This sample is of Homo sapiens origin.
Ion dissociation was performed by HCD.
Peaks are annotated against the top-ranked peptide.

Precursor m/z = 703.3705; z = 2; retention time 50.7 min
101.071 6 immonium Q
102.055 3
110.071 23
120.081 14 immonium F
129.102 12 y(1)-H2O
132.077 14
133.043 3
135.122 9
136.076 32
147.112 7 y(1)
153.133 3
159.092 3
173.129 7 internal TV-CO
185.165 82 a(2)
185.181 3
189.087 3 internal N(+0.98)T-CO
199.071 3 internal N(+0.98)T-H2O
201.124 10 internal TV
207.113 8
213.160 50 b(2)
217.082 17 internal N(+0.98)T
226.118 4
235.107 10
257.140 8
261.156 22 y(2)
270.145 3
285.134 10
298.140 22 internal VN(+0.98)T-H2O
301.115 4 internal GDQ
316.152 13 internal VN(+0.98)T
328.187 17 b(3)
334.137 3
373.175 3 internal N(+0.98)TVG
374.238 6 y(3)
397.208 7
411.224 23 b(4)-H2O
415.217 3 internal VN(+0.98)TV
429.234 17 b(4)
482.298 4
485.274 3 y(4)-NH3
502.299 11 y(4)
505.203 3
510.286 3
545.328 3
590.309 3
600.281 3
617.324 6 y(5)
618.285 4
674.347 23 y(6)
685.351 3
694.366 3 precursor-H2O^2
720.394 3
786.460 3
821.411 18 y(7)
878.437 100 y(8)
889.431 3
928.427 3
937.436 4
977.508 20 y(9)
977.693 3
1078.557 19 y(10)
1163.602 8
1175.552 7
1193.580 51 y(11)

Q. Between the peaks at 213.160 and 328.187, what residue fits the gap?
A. The gap comes to 115.027. The residue that fits is asparagine (N) with deamidation, residue mass 115.027.

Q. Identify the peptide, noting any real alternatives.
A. IVN(+0.98)TVGFGDQINK
Certainty: high, 99%
Competing matches: -

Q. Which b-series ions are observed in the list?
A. b2, b3 and b4.

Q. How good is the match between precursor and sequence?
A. Computed m/z 703.3697, giving +1.1 ppm error.

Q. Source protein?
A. Septin-10 (SEPTIN10, Q9P0V9), residues 123 to 135.

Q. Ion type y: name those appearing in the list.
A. y1, y2, y3, y4, y5, y6, y7, y8, y9, y10 and y11.